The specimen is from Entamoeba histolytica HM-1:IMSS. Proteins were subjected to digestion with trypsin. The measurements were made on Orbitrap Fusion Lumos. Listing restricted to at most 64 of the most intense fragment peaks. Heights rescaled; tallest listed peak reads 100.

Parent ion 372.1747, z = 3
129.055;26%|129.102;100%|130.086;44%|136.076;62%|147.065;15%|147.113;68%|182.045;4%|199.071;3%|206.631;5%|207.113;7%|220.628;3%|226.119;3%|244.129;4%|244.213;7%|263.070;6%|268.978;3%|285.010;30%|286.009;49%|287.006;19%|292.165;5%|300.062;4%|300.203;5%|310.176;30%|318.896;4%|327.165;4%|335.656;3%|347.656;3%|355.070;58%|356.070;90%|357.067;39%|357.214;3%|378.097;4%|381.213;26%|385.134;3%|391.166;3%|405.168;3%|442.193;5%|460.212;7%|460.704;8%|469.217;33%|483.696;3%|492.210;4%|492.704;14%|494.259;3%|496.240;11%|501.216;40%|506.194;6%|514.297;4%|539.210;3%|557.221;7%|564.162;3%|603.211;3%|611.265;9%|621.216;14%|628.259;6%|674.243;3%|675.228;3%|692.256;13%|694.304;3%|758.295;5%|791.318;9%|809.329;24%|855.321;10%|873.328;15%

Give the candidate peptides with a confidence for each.
1. IKDM[Oxidation]DDAYK	0.99

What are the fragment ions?
y1 = 147.11 | y2 = 310.18 | y3 = 381.21 | y4 = 496.24 | y5 = 611.27 | y6 = 758.30 | y7 = 873.33 | y8 2+ = 501.22 | b3 = 357.21 | y1-H2O = 129.10 | y1-NH3 = 130.09 | y2-H2O = 292.17 | y6-CH4SO = 694.30 | y7-CH4SO = 809.33 | y7-H2O = 855.32 | y8-CH4SO 2+ = 469.22 | y8-H2O 2+ = 492.21 | y8-NH3 2+ = 492.70 | DM[Oxidation]D internal = 378.10 | KDM[Oxidation] internal = 391.17 | KDM[Oxidation]D internal = 506.19 | imm. Y = 136.08